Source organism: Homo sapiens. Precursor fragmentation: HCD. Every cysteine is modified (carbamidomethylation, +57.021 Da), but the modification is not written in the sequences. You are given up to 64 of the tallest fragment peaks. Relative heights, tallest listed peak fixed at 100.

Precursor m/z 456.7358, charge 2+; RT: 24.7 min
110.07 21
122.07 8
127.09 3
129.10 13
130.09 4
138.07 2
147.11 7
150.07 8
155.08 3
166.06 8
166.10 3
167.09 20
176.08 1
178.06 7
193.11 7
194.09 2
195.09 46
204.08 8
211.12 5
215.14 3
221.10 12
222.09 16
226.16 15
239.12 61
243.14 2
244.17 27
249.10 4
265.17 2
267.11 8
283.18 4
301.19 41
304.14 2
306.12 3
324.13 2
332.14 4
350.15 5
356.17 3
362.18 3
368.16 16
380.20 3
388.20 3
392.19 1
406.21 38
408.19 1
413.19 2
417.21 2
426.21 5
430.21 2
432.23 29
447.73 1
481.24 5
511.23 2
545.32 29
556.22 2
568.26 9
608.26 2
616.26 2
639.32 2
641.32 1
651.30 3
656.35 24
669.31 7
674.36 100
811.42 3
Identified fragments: y1 +K 147.11 | y2 +P 244.17 | y3 +G 301.19 | y4 +M 432.23 | y5 +I 545.32 | y6 +E 674.36 | y7 +H 811.42 | y7^2 406.21 | b2 +TH 239.12 | b3 +E 368.16 | b4 +I 481.24 | b6 +MG 669.31 | y1-H2O 129.10 | y1-NH3 130.09 | y2-H2O 226.16 | y3-H2O 283.18 | y6-H2O 656.35 | b2-H2O 221.10 | b3-H2O 350.15 | b6-H2O 651.30 | a2 211.12 | a6 641.32 | precursor-H2O^2 447.73 | int. GP-CO 127.09 | int. GP 155.08 | int. EI-CO 215.14 | int. EI 243.14 | int. HE-H2O 249.10 | int. HE 267.11 | int. HEI-H2O 362.18 | int. HEI 380.20 | int. HEIM 511.23 | imm(H) 110.07
Match: THEIMGPK
Estimated probability: 99%
Could also be: none found
Modifications: none | Formula: C39H65N11O12S | Monoisotopic mass: 911.4535 Da | Backbone bonds with an ion: 7 of 7 | From protein: Phosphatidylinositol-binding clathrin assembly protein (PICALM, Q13492) | Protein positions: 31-38 | Protein's organism: Homo sapiens | Neutral mass: 911.457 Da | Order not shown by the fragments: none